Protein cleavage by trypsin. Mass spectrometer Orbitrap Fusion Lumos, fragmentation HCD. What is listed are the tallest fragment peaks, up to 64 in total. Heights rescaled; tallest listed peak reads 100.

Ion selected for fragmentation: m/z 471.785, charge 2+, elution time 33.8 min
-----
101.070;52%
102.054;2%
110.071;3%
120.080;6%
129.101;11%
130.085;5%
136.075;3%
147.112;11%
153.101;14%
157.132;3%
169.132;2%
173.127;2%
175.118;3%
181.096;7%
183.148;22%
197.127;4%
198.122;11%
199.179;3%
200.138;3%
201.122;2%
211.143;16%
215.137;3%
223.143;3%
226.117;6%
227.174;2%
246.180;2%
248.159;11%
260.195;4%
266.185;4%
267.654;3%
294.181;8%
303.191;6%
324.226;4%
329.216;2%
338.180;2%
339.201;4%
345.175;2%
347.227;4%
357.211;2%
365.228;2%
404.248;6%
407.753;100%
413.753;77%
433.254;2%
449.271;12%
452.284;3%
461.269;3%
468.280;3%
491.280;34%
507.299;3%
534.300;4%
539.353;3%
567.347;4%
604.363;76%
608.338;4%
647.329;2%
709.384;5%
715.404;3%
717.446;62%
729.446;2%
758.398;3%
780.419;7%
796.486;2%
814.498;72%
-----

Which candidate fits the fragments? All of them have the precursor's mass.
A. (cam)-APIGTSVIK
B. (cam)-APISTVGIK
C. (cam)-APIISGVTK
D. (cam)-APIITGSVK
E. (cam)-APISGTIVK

Chosen: C ((cam)-APIISGVTK).

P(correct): 0.90
Peak labels: {"a1": 101.070, "y1-H2O": 129.101, "y1-NH3": 130.085, "y1": 147.112, "internal-IS-CO": 173.127, "internal-PI-CO": 183.148, "a2": 198.122, "internal-II-CO": 199.179, "internal-IS": 201.122, "internal-PI": 211.143, "b2": 226.117, "internal-II": 227.174, "y2": 248.159, "internal-PII": 324.226, "y3-H2O": 329.216, "b3": 339.201, "internal-SGVT": 345.175, "y3": 347.227, "internal-ISGV": 357.211, "y4": 404.248, "y8++": 407.753, "b4": 452.284, "internal-PIISG": 468.280, "y5": 491.280, "internal-PIISGV": 567.347, "y6": 604.363, "y7": 717.446, "y8-H2O": 796.486, "y8": 814.498}